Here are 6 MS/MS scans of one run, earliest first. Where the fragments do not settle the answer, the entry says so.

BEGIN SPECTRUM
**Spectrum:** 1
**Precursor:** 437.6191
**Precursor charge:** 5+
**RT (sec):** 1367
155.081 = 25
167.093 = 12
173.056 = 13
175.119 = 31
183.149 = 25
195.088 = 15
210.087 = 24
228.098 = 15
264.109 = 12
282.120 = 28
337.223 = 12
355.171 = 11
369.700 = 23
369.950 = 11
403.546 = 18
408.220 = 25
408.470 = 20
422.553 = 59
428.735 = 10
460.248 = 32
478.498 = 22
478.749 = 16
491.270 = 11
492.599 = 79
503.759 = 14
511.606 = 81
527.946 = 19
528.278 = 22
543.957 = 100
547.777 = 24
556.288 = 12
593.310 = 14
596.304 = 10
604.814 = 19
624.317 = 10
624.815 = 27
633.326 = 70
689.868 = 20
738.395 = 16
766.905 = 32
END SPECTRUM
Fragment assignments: y1 +R = 175.119 | y10++ = 556.288 | y11++ +P = 604.814 | y11+++ = 403.546 | y12++ +G = 633.326 | y12+++ = 422.553 | y13++ +I = 689.868 | y13+++ = 460.248 | y14++ +P = 738.395 | y14+++ = 492.599 | y15++ +G = 766.905 | y15+++ = 511.606 | y16+++ +P = 543.957 | b2 +DG = 173.056 | y10-NH3++ = 547.777 | y11-NH3++ = 596.304 | y12-H2O++ = 624.317 | y12-NH3++ = 624.815 | internal PG = 155.081 | internal GH-CO = 167.093 | internal GH = 195.088 | internal SGH-H2O = 264.109 | internal SGH = 282.120
Rank 1: DGTSGHPGPIGPP[Oxidation]GPRGNRGER
Confidence in the match: very weak, 30%

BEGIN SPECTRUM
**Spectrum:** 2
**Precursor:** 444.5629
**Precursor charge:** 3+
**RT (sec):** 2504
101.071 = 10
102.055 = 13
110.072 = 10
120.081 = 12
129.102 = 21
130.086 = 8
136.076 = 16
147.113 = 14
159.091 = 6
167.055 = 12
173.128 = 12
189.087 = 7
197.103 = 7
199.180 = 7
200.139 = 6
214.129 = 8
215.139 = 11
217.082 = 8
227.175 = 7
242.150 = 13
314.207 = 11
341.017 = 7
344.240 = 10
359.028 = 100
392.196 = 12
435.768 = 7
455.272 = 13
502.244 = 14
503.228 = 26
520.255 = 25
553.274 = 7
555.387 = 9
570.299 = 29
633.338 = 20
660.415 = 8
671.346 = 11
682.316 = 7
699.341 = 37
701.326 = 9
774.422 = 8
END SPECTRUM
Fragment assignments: y1 +K = 147.113 | y3 +NM = 392.196 | y4 +Q = 520.255 | y5 +I = 633.338 | b2 +GR = 214.129 | b4 +LQ = 455.272 | b5 +D = 570.299 | b6 +E = 699.341 | y1-H2O = 129.102 | y1-NH3 = 130.086 | y4-H2O = 502.244 | b2-NH3 = 197.103 | b5-NH3 = 553.274 | b6-NH3 = 682.316 | a6 = 671.346 | Imm-Q = 101.071 | Imm-E = 102.055
Rank 1: GRLQDEIQNMK
Confidence in the match: very strong, 99%
Elemental formula: C54H94N18O19S
Source protein: Vimentin (VIM, P08670)
Order taken from the database: G1-R2, L3-Q4, N9-M10

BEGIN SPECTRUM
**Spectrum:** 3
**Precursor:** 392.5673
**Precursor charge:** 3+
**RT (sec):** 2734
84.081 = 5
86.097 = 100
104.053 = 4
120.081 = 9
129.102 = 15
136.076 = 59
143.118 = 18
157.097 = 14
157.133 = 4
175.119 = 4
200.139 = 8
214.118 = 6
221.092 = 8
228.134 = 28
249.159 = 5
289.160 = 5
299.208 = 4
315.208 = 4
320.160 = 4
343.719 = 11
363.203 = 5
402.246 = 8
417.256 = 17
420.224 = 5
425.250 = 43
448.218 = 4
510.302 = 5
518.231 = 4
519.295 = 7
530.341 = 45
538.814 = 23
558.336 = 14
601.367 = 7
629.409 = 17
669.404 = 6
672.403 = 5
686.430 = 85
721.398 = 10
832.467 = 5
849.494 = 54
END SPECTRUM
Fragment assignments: y3 +NRK = 417.256 | y4 +L = 530.341 | y5 +V = 629.409 | y5++ = 315.208 | y6 +G = 686.430 | y6++ = 343.719 | y7 +Y = 849.494 | y7++ = 425.250 | y9++ +GI = 510.302 | y10++ +G = 538.814 | b2 +VG = 157.097 | b3 +G = 214.118 | y6-NH3 = 669.404 | y7-NH3 = 832.467 | a2 = 129.102 | internal LN-CO = 200.139 | internal YG = 221.092 | internal LN = 228.134 | internal YGV = 320.160 | Imm-K-NH3 = 84.081 | Imm-L/I = 86.097 | Imm-Y = 136.076
Rank 1: VGGIYGVLNRK
Confidence in the match: very strong, 99%
Elemental formula: C53H90N16O14
Source protein: Elongation factor 2 (EEF2, P13639)
Order taken from the database: N9-K11

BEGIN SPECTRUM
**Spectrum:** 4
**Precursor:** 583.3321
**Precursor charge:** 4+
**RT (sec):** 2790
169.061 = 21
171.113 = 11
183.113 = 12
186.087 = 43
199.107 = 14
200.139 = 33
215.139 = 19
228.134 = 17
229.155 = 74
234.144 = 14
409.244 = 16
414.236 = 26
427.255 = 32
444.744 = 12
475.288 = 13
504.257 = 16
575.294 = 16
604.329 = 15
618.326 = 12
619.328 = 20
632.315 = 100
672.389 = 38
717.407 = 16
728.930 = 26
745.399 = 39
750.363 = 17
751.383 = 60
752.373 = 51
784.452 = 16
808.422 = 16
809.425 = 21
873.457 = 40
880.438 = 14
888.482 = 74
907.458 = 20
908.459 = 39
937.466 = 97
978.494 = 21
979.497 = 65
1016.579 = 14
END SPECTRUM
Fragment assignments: y8 = 888.482 | y8++ = 444.744 | y9 +K = 1016.579 | y13++ = 672.389 | y14++ +L = 728.930 | b4 = 504.257 | b5 +A = 575.294 | b6 +G = 632.315 | b7 +L = 745.399 | b8 +Q = 873.457 | y15-NH3++ = 784.452 | a7 = 717.407
Rank 1: RSPYAGLQLGAAKKPPVTFAEK at M+1
Confidence in the match: strong, 90%
Elemental formula: C107H173N29O29
Source protein: Tripartite motif-containing protein 29 (TRIM29, Q14134)
Order taken from the database: R1-Y4, G10-K13, P15-K22

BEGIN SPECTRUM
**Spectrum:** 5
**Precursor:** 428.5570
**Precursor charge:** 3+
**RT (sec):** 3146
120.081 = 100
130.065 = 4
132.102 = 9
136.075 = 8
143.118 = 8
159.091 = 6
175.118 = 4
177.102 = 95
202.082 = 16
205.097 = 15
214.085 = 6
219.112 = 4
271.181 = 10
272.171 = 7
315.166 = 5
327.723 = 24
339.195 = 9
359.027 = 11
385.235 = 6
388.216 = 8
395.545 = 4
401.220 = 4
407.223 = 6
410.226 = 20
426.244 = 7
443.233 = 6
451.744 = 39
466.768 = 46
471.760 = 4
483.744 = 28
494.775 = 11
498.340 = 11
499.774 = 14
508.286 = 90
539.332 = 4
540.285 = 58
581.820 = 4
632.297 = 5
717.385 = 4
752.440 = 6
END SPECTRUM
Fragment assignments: y1 +L = 132.102 | y4 +PLR = 498.340 | y5++ +R = 327.723 | y6++ +D = 385.235 | y7++ +Y = 466.768 | y8++ +M[Oxidation] = 540.285 | b2 +GF = 205.097 | y6-NH3 = 752.440 | y8-CH4SO++ = 508.286 | a2 = 177.102 | precursor-CH4SO+++ = 407.223 | Imm-F = 120.081 | Imm-Y = 136.075
Rank 1: GFM[Oxidation]YDRPLRL
Confidence in the match: very strong, 99%
Elemental formula: C58H90N16O15S
Source protein: Collagen alpha-3(VI) chain (COL6A3, P12111)
Order taken from the database: G1-F2, P7-R9

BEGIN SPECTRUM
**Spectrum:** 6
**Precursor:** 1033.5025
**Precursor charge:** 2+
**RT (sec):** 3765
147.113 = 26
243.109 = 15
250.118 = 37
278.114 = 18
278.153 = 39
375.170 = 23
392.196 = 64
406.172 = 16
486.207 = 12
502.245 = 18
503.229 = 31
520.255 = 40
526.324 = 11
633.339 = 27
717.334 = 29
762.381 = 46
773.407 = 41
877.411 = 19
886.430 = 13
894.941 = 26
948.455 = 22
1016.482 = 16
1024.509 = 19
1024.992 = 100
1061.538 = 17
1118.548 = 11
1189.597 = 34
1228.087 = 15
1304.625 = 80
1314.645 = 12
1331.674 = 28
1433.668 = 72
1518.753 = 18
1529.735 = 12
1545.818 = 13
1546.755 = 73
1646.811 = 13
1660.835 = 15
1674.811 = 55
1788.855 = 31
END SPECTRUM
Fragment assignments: y1 +K = 147.113 | y2 +M = 278.153 | y3 +N = 392.196 | y4 +Q = 520.255 | y5 +I = 633.339 | y6 +E = 762.381 | y7 +D = 877.411 | y9 +LQ = 1118.548 | y11 +GR = 1331.674 | y13 +TI = 1545.818 | y13++ = 773.407 | y14 +D = 1660.835 | b2 +NY = 278.114 | b3 +Q = 406.172 | b8 = 948.455 | b9 +L = 1061.538 | b10 +Q = 1189.597 | b11 +D = 1304.625 | b12 +E = 1433.668 | b12++ = 717.334 | b13 +I = 1546.755 | b14 +Q = 1674.811 | b15 +N = 1788.855 | y3-NH3 = 375.170 | y4-H2O = 502.245 | y11-NH3 = 1314.645 | b13-NH3 = 1529.735 | a2 = 250.118 | a13 = 1518.753 | a14 = 1646.811 | precursor-NH3++ = 1024.992 | internal QN = 243.109
Rank 1: NYQDTIGRLQDEIQNMK
Confidence in the match: very strong, 99%
Elemental formula: C86H140N26O31S
Source protein: Vimentin (VIM, P08670)
Order taken from the database: N1-Y2, T5-I6, G7-R8

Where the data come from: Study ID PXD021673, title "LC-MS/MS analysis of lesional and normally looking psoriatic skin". This sample is of Homo sapiens origin. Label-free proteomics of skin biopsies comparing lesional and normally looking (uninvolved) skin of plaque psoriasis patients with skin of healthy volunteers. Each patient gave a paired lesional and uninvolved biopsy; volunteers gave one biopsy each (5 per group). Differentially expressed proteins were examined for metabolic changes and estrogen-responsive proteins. Recorded for this sample: material: healthy skin; clinical group: healthy volunteer. Protein digestion was performed with trypsin. The fragmentation method was HCD, and the measurements were made on Q Exactive.